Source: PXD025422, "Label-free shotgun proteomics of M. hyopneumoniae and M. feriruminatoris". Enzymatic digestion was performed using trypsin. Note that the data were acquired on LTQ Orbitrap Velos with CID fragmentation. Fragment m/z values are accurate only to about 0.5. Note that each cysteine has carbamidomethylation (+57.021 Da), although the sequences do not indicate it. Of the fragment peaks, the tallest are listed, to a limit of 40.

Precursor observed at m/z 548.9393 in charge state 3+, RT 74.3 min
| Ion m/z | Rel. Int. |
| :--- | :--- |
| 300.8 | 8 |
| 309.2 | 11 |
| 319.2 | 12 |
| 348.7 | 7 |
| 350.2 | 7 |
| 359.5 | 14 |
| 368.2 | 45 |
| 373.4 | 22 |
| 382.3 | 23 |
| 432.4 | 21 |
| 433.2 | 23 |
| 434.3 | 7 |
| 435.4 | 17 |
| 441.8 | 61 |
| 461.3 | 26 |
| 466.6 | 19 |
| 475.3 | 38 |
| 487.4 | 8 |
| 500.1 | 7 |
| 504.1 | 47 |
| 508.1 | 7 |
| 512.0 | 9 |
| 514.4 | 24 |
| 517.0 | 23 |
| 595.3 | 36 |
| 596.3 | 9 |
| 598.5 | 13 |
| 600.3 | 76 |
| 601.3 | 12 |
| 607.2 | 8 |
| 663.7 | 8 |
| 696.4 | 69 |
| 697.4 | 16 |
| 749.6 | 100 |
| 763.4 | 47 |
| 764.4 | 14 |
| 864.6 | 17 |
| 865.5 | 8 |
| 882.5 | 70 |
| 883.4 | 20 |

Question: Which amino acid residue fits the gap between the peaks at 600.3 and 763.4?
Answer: Measured gap 163.1 versus residue mass 163.1: a match to tyrosine (Y).

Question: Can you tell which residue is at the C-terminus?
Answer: K, that is, lysine.

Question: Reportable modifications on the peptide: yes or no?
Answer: No reportable modification.

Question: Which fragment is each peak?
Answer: 319.2 y3 | 432.4 y4 | 595.3 y5 | 696.4 y6 | 348.7 y6^2 | 882.5 y7 | 441.8 y7^2 | 487.4 b4 | 600.3 b5 | 300.8 b5^2 | 763.4 b6 | 382.3 b6^2 | 475.3 b7^2 | 607.2 b9^2 | 663.7 b10^2 | 514.4 y8-H2O^2 | 373.4 b6-H2O^2 | 517.0 b8-H2O^2 | 598.5 b9-H2O^2 | 596.3 y5+i | 601.3 b5+i | 697.4 y6+i | 764.4 b6+i | 883.4 y7+i

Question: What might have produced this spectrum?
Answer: {"TRDNLYWTYLGDK": "99%"}

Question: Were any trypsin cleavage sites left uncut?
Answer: The number of missed sites is 1: after R2.

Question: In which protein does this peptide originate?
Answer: Uncharacterized protein (mhp493, Q600G2, Mesomycoplasma hyopneumoniae), residues 840 to 852.